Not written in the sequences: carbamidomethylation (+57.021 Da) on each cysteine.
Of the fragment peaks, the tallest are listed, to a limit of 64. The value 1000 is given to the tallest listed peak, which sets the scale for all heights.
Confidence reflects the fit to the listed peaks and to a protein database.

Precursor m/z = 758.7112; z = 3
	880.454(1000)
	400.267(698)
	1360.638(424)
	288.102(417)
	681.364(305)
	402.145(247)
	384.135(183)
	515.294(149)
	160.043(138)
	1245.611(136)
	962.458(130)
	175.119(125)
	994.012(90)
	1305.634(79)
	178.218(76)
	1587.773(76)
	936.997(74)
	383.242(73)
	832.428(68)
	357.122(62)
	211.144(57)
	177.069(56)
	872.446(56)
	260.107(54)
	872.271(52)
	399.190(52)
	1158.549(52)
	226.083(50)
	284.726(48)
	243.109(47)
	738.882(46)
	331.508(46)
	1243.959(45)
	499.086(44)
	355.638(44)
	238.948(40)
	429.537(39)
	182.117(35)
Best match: [+27.9949]-MQNIPSVDLRDFLSDDPKR, 0.85
Modified residues: formylation on the N-terminus
Elemental formula: C97H156N28O33S
Precursor error: +0.3 ppm
Bonds covered: 9 of 18
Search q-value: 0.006
Source protein: 2OG-Fe(II) oxygenase (Fjoh_2839, A5FG14)
Measured neutral mass: 2273.112 Da
Residues the ladder does not order: P5-V7, L9-D15, P17-K18
Fragment assignments:
160.043: b1+
175.119: y1+
211.144: internal IP
243.109: internal QN
260.107: a2+
288.102: b2+
383.242: y3-NH3+
384.135: b3-H2O+
399.190: internal PSVD
400.267: y3+
402.145: b3+
515.294: y4+
681.364: y11++
738.882: y12++
880.454: y15++
936.997: y16++
994.012: y17++

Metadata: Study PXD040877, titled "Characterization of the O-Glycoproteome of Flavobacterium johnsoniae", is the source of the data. The sample was sourced from Flavobacterium johnsoniae UW101. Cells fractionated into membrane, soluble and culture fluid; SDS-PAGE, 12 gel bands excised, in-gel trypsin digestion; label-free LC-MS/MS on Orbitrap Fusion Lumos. Sample details: strain: UW101; extract: SDS-PAGE gel bands, trypsin digest. Proteins were cut into peptides with trypsin. Instrument for these spectra: Orbitrap Fusion Lumos.